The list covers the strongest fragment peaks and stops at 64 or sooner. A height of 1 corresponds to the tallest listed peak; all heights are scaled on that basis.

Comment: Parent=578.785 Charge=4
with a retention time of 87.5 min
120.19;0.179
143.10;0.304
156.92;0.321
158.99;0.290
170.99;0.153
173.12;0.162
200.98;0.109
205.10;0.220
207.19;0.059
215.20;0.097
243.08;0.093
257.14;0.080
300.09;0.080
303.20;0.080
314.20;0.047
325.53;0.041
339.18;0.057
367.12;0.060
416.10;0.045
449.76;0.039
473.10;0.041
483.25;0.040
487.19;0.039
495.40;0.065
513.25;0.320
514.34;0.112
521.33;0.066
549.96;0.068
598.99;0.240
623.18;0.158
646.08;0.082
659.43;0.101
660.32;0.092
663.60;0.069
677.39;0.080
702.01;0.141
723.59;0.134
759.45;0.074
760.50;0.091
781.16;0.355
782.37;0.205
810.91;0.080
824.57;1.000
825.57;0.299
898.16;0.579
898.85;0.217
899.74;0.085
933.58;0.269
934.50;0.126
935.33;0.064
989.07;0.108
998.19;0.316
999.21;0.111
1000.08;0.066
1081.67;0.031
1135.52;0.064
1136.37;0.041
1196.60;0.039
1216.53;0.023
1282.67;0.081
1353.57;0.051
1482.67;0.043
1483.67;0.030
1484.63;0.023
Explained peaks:
* 303.20 = y3
* 416.10 = y4
* 513.25 = y5
* 257.14 = y5^2+
* 723.59 = y12^2+
* 824.57 = y14^2+
* 549.96 = y14^3+
* 898.16 = y15^2+
* 598.99 = y15^3+
* 933.58 = y16^2+
* 998.19 = y17^2+
* 205.10 = b2
* 702.01 = b12^2+
* 495.40 = y5-H2O
* 989.07 = y17-H2O^2+
* 300.09 = b3-H2O
* 781.16 = y13^2+ or y7
* 120.19 = imm. F
* 514.34 = y5 M+1
Proposed peptide: FGIEAFSDCLRYEMHPLGVK
How sure: firm, 99%
Alternative assignments: nothing close
Elemental formula: C105H158N26O29S2
Calculated monoisotopic mass: 2311.1129 Da
Matched intensity: 50%
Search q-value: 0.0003
From protein: D-beta-hydroxybutyrate dehydrogenase, mitochondrial (Bdh1, Q80XN0)

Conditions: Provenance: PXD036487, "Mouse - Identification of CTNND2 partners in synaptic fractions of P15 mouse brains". Sample organism: Mus musculus. Sample details: strain: Swiss; material: brain synaptic membrane fraction; time: postnatal day 15. Enzymatic digestion was performed using trypsin. Mass spectrometer Orbitrap Fusion, fragmentation HCD. The fragment scans are low resolution (about ±0.5 m/z).